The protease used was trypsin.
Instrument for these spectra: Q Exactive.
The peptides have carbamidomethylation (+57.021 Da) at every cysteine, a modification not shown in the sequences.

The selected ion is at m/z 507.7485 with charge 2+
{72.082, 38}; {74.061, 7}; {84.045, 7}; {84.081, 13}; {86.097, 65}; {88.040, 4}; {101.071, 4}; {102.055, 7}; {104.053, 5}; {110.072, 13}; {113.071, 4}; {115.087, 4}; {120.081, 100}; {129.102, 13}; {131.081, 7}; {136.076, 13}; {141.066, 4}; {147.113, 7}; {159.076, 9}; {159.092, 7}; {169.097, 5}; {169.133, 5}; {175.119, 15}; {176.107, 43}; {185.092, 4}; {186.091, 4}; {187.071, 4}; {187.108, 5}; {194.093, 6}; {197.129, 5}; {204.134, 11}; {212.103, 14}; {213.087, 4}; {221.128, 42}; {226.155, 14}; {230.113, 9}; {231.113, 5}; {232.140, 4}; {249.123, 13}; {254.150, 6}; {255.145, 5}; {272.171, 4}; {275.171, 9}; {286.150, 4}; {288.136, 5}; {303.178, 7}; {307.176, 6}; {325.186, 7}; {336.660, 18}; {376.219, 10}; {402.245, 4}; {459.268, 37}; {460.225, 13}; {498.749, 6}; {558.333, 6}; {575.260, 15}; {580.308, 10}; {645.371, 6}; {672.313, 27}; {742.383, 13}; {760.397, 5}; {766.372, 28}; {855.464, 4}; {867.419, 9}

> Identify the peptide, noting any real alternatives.
- FTGEGFTAGK - confident, 99%

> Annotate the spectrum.
m/z 120.081: immonium F
m/z 221.128: a2
m/z 766.372: y8
m/z 212.103: int(TAG-H2O)
m/z 84.081: immonium K-NH3
m/z 249.123: b2
m/z 129.102: y1-H2O
m/z 204.134: y2
m/z 580.308: y6
m/z 376.219: y4
m/z 230.113: int(TAG)
m/z 867.419: y9
m/z 275.171: y3
m/z 74.061: immonium T
m/z 147.113: y1
m/z 84.045: immonium E-H2O
m/z 102.055: immonium E
m/z 187.108: y2-NH3
m/z 231.113: b2-H2O
m/z 288.136: b3-H2O

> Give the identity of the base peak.
Assignment for m/z 120.081: immonium F, i.e. the immonium ion of phenylalanine.

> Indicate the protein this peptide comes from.
Sigma-54 dependent transcriptional regulator, Fis family (MXAN_2501, Q1D9F3), residues 140 to 149.

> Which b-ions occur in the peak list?
b2.